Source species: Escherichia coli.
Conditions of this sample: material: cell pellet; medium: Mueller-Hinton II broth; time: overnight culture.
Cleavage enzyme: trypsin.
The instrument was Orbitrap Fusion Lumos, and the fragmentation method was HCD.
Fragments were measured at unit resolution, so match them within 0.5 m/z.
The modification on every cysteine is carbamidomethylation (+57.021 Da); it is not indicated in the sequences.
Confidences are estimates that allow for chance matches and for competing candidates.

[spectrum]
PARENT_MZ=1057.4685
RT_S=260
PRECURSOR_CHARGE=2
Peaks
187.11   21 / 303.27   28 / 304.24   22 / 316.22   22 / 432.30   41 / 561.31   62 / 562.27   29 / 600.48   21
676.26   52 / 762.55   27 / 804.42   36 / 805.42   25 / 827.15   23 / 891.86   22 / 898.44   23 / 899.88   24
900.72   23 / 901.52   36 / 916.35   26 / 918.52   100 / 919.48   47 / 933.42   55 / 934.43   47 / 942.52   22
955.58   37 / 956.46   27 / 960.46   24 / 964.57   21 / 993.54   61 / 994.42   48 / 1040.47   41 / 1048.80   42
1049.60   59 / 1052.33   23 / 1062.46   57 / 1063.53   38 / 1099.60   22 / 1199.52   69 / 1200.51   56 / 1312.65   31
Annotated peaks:
187.11	b2
303.27	y2
316.22	b3
432.30	y3
561.31	y4
562.27	y4 iso1
600.48	y9²⁺
676.26	y5
804.42	y6
898.44	b8-NH3
899.88	y14²⁺
916.35	y7-NH3
933.42	y7
964.57	y15²⁺
1048.80	precursor-H2O²⁺
1052.33	b9
1062.46	y8
1063.53	y8 iso1
1199.52	y9
1200.51	y9 iso1
1312.65	y10
Candidates:
1. ADEEENNLHEEKDEERK, 99%
Formula: C84H132N26O38 | Precursor mass error: +1.4 ppm | Matched intensity: 52% | Bond coverage: 11 of 16